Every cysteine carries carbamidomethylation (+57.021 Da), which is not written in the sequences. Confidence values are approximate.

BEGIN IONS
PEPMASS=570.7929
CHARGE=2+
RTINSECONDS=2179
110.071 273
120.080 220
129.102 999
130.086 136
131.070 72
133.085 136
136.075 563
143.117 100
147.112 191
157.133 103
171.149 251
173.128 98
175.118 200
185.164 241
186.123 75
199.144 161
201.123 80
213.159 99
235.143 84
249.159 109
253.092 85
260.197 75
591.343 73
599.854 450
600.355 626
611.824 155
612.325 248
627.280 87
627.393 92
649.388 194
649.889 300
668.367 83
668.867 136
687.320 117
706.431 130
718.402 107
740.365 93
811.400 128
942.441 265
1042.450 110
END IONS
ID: VVMALGEYMK (confidence 99%)
Modifications: none; Elemental formula: C51H85N11O14S2; Theoretical neutral mass: 1139.5719 Da; Precursor mass error: -0.6 ppm; Intensity explained: 37%; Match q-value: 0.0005
Peak labels: 129.102 (y1-H2O), 136.075 (immonium Y), 942.441 (y8), 171.149 (a2), 147.112 (y1), 199.144 (b2), 130.086 (y1-NH3), 811.400 (y7), 740.365 (y6), 627.280 (y5)

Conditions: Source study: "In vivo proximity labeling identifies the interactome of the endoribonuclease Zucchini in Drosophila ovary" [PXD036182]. Organism: Drosophila melanogaster. Conditions of this sample: material: ovary; genotype: transgenic Zucchini-TurboID; treatment: bait: Zucchini-TurboID; extract: streptavidin-enriched biotinylated peptides. The protease here was trypsin. The fragmentation method was HCD, and the measurements were made on Orbitrap Eclipse.